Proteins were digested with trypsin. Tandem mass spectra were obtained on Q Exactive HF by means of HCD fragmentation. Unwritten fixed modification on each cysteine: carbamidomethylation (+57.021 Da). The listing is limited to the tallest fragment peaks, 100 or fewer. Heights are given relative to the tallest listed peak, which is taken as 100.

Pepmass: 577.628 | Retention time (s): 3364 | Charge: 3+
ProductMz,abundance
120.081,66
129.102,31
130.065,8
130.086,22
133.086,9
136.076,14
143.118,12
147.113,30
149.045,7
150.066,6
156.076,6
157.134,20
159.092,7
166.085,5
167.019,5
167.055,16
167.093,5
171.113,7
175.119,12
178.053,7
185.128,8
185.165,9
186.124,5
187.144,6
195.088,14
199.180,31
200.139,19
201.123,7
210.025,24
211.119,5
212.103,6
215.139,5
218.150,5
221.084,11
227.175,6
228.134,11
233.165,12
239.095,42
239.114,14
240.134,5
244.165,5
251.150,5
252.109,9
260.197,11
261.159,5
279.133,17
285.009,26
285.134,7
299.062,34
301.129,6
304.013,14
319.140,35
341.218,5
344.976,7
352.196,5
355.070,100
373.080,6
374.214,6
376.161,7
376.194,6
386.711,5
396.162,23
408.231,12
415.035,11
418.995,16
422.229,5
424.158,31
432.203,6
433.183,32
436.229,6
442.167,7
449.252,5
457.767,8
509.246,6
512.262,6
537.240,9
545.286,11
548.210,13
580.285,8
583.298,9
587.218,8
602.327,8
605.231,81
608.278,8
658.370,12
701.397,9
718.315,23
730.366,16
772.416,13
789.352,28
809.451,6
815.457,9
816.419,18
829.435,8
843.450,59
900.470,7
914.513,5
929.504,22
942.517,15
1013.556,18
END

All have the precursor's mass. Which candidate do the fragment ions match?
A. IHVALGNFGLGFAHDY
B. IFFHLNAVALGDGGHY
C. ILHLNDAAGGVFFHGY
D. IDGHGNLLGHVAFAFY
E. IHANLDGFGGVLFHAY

Result: B, IFFHLNAVALGDGGHY. Number of matched b and y ions: 1 for A, 17 for B, 2 for C, 1 for D and 3 for E.

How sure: 0.99
Annotation:
319.140  y2
376.161  y3
433.183  y4
548.210  y5
605.231  y6
718.315  y7
789.352  y8
261.159  b2
408.231  b3
545.286  b4
658.370  b5
772.416  b6
386.711  b6^2
843.450  b7
422.229  b7^2
942.517  b8
1013.556  b9
301.129  y2-18
587.218  y6-18
233.165  a2
815.457  a7
252.109  int GGH
341.218  int VALG
432.203  int FFH
436.229  int HLNA
512.262  int FHLN
120.081  imm(F)
136.076  imm(Y)